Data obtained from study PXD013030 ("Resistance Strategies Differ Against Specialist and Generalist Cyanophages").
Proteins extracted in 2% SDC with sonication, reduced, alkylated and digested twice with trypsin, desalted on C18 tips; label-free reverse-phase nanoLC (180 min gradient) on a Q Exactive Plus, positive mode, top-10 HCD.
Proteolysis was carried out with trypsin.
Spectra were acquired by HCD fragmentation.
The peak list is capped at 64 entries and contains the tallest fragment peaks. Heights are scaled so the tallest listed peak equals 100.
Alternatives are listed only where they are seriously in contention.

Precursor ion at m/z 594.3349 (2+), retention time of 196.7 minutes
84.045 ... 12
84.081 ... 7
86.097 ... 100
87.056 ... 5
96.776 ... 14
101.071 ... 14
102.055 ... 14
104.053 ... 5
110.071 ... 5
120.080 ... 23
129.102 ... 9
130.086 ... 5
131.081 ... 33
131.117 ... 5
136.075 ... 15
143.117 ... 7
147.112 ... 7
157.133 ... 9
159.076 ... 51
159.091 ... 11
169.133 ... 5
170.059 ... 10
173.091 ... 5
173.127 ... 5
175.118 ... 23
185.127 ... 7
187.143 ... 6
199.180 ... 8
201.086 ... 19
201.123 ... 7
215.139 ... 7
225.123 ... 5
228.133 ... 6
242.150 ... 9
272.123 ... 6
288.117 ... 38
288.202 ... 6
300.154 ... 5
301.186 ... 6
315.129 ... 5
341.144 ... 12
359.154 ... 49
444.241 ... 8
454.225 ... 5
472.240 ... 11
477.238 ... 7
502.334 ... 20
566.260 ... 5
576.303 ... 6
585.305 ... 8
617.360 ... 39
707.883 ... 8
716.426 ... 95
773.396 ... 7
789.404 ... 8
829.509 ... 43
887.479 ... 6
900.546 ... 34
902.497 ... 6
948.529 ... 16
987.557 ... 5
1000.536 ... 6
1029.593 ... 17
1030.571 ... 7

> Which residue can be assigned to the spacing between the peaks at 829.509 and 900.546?
They sit 71.037 apart, and that matches alanine (A) (residue mass 71.037).

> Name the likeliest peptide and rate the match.
SAEAIVDTILR
Match confidence: 99%
Close rivals: -

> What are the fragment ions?
84.045 -> imm. E-18; 86.097 -> imm. L/I; 102.055 -> imm. E; 131.081 -> a2; 157.133 -> int. AI-28; 159.076 -> b2; 173.091 -> int. AE-28; 175.118 -> y1; 185.127 -> int. AI; 187.143 -> int. TI-28; 201.086 -> int. AE; 215.139 -> int. TI; 272.123 -> int. AEA; 288.117 -> b3; 288.202 -> y2; 341.144 -> b4-18; 359.154 -> b4; 444.241 -> a5; 454.225 -> b5-18; 472.240 -> b5; 502.334 -> y4; 617.360 -> y5; 716.426 -> y6; 829.509 -> y7; 900.546 -> y8; 1029.593 -> y9

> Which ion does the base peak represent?
The ion imm. L/I accounts for m/z 86.097: the immonium ion of leucine or isoleucine.

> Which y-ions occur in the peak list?
y1, y2, y4, y5, y6, y7, y8 and y9.

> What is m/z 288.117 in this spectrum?
The ion b3 gives the peak at m/z 288.117; it corresponds to the first 3 residues (SAE), charge 1+.